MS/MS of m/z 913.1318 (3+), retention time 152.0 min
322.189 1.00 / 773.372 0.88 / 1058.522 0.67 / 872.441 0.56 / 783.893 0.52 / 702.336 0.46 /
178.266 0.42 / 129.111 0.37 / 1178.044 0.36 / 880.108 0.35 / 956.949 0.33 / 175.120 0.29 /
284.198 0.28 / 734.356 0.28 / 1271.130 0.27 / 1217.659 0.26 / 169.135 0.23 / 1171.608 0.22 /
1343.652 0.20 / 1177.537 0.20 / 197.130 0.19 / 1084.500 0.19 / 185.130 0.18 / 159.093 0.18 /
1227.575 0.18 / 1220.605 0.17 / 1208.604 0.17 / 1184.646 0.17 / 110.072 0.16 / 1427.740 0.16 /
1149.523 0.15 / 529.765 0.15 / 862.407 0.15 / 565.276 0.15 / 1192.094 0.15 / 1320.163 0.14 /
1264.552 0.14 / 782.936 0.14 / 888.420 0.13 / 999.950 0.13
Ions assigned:
| m/z | ion |
|---|---|
| 175.120 | y(1) +R |
| 322.189 | y(2) +F |
| 565.276 | y(4) +QD |
| 702.336 | y(5) +H |
| 773.372 | y(6) +A |
| 872.441 | y(7) +V |
| 1058.522 | y(8) +W |
| 529.765 | y(8)(2+) |
| 1171.608 | y(9) +I |
| 1343.652 | y(11) +GD |
| 888.420 | y(16)(2+) |
| 956.949 | y(17)(2+) +H |
| 1192.094 | y(21)(2+) |
| 1220.605 | y(22)(2+) +G |
| 1271.130 | y(23)(2+) +T |
| 880.108 | y(24)(3+) +P |
| 197.130 | b(2) +VP |
| 783.893 | b(16)(2+) |
| 1208.604 | b(23)(2+) |
| 169.135 | a(2) |
| 110.072 | Imm-H |
| 159.093 | Imm-W |
Best match: VPTGPIFIHGGGNFGDIWVAHQDFR
Assignment confidence: 99%
Next best: nothing close
Elemental formula: C128H181N35O33; Error: +6.4 ppm; Intensity explained: 66%; Source protein: Exopolysaccharide polymerization protein (pssK, Q2K5A5); Position in protein: 81-105; Residues whose order the peaks leave open: P5-I8, G10-F14, G15-D16, Q22-D23

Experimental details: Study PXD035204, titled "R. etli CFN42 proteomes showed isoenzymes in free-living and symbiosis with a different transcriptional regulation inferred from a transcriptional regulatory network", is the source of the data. The origin of the sample is Rhizobium etli CFN 42. Experimental condition: strain: CFN42; material: bacteroids from root nodules; setting: symbiosis with Phaseolus vulgaris; time: 18 days post-inoculation. Proteolytic enzyme: trypsin. The instrument was LTQ, and the fragmentation method was HCD.